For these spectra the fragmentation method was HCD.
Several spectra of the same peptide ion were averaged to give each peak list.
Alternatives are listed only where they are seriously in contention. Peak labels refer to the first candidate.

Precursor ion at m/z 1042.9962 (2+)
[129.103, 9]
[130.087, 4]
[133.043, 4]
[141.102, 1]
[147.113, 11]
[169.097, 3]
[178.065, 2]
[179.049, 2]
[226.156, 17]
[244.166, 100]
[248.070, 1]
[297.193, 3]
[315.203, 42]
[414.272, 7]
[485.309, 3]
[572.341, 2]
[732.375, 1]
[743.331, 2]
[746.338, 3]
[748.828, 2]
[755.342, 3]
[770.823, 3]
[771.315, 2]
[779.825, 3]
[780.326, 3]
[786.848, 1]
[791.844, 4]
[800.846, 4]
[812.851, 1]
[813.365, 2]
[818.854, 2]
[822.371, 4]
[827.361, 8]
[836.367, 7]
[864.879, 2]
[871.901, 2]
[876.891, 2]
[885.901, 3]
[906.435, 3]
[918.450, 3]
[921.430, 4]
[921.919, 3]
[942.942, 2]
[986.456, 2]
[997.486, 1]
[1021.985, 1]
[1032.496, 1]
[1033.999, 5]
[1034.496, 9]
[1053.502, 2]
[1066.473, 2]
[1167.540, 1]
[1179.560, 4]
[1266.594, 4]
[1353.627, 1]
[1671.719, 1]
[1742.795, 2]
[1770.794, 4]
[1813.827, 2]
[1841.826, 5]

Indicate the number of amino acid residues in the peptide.
A total of 20 residues.

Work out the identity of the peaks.
147.113  y1 +K
244.166  y2 +P
315.203  y3 +A
414.272  y4 +V
485.309  y5 +A
572.341  y6 +S
732.375  y7 +C(+57.02)
906.435  y9 +SS
1053.502  y10 +F
1167.540  y11 +N
942.942  y18(2+)
986.456  y19(2+) +S
918.450  b9
1032.496  b10 +N
1179.560  b11 +F
1266.594  b12 +S
1353.627  b13 +S
800.846  b15(2+) +C(+57.02)S
1671.719  b16 +A
836.367  b16(2+)
1770.794  b17 +V
885.901  b17(2+)
1841.826  b18 +A
129.103  y1-18
130.087  y1-17
226.156  y2-18
297.193  y3-18
791.844  b15-18(2+)
827.361  b16-18(2+)
876.891  b17-18(2+)
1742.795  a17
1813.827  a18
1033.999  parent-18(2+)
141.102  internal AP-28
169.097  internal AP
248.070  internal SC(+57.02)
133.043  immonium C(cam)
1034.496  parent-18(2+)+i

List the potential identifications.
* ISSGC(+57.02)GVTRNFSSC(+57.02)SAVAPK, 99%